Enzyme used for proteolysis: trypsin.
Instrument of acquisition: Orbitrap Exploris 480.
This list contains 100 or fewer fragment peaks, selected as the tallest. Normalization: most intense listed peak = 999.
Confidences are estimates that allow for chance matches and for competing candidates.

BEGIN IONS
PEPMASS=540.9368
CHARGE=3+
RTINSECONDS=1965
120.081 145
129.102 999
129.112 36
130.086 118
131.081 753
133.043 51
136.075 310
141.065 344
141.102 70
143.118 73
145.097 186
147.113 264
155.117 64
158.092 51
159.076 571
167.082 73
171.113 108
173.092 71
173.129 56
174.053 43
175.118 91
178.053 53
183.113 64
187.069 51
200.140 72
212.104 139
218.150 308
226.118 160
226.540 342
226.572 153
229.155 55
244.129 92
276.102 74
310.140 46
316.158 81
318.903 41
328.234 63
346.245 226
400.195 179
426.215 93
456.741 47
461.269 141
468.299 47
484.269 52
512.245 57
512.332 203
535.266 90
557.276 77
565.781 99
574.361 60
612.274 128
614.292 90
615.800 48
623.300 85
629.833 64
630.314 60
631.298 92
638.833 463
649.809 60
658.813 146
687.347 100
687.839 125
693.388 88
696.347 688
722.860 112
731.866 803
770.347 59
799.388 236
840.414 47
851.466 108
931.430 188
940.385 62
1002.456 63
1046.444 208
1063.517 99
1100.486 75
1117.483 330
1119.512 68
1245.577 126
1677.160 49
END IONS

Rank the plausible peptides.
GTADGRPDYNLDKAK
Assignment confidence: 0.99

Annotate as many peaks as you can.
y1-H2O+ 129.102
y13++ 731.866
a2+ 131.081
y12++ 696.347
b2+ 159.076
y11++ 638.833
b2-H2O+ 141.065
imm. Y 136.075
y2+ 218.150
y1+ 147.113
y3+ 346.245
internal TA-CO 145.097
internal ADGR 400.195
y4+ 461.269
b3-H2O+ 212.104
y12-NH3++ 687.839
y1-NH3+ 130.086
y13-H2O++ 722.860
y7+ 851.466
y12-H2O++ 687.347
internal DK 244.129
prec-NH3+++ 535.266
y2-H2O+ 200.140
internal TA 173.092
y11-H2O++ 629.833
y3-H2O+ 328.234
y11-NH3++ 630.314
y5+ 574.361
b8+ 770.347
internal AD 187.069
imm. R 129.112

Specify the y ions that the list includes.
y1, y2, y3, y4, y5, y7, y11, y12 and y13.